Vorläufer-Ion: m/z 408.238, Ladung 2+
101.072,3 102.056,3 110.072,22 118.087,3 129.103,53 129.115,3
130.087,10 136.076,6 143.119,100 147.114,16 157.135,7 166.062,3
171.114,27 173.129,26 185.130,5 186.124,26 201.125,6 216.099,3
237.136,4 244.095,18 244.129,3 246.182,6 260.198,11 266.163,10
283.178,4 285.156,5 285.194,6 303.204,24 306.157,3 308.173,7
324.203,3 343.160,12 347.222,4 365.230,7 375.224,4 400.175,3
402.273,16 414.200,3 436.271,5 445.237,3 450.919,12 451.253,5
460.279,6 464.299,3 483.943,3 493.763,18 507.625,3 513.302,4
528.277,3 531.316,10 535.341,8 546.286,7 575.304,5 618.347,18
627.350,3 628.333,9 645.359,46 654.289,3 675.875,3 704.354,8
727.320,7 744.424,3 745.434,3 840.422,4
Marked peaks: 118.087 y1 +V, 246.182 y2 +K, 303.204 y3 +G, 402.273 y4 +V, 531.316 y5 +E, 266.163 y5²⁺, 645.359 y6 +N, 744.424 y7 +V, 171.114 b2 +AV, 285.156 b3 +N, 414.200 b4 +E, 285.194 y3-H2O, 513.302 y5-H2O, 627.350 y6-H2O, 628.333 y6-NH3, 143.119 a2, 343.160 int VNE, 102.056 imm(E)
Putative peptide: AVNEVGKV (almost certain, 99%)
PTMs: none; Theoretical neutral mass: 814.4549 Da; Matched intensity: 43%; Bond coverage: 7 of 7; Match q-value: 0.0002; Source protein: Flagella basal body rod protein (DEACI_0244, A0A8S0WHV4); Organism: Acididesulfobacillus acetoxydans; Precursor neutral mass: 814.461 Da; Order not fixed by the main ion series: none

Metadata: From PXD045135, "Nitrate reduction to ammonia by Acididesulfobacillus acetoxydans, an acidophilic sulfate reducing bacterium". The sample was sourced from Acididesulfobacillus acetoxydans. Sample conditions: strain: DSM 29876; material: cells; medium: anoxic basal medium with glycerol and yeast extract; time: mid-exponential phase; treatment: nitrate as electron acceptor (20 mM nitrate). The proteins were cleaved with trypsin. For these measurements the instrument was Orbitrap Exploris 480 and fragmentation was done by HCD.